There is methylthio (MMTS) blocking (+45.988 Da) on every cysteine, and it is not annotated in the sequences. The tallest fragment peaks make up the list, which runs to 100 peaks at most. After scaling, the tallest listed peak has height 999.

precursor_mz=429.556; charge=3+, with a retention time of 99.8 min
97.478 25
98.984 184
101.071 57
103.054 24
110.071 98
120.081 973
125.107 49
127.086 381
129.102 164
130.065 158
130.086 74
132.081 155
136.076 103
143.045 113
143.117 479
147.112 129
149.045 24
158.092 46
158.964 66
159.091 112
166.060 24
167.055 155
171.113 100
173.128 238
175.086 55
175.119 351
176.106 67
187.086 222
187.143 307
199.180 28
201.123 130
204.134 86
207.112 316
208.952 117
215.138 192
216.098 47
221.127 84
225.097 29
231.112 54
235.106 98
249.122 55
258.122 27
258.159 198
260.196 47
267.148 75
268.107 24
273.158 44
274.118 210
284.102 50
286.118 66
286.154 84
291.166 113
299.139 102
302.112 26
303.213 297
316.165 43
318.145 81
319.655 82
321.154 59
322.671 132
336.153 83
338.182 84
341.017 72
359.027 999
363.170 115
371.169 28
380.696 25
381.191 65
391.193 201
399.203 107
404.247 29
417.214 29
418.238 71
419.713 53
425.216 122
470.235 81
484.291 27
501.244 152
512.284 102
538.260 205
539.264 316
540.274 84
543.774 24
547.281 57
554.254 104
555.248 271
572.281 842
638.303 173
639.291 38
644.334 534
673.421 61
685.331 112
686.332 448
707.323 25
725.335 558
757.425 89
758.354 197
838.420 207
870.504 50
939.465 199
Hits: {"LSFTISHYYR": "99%"}
Molecular formula: C61H87N15O16 | Explained intensity: 26% | Backbone bonds with an ion: 8 of 9 | Source protein: Nuclear protein STH1/NPS1 (STH1, P32597) | Protein positions: 609-618 | Protein's organism: Saccharomyces cerevisiae | Residues the ladder does not order: L1-S2
Fragment matches:
H immonium 110.071
F immonium 120.081
Y immonium 136.076
y1-17 158.092
a2 173.128
y1 175.119
b2 201.123
int(SFT-18) 318.145
y4^2 319.655
y2-17 321.154
int(SFT) 336.153
y2 338.182
y5^2 363.170
y6^2 419.713
y7^2 470.235
y3 501.244
y8^2 543.774
y4 638.303
y5-18 707.323
y5 725.335
y6 838.420
y7 939.465

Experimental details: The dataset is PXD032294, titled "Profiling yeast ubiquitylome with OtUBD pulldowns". Taxonomy: Saccharomyces cerevisiae. Sample details: material: whole cell lysate, affinity pulldown eluate; medium: YPD; time: mid-exponential phase. Proteins were subjected to digestion with trypsin. MS instrument: Q Exactive.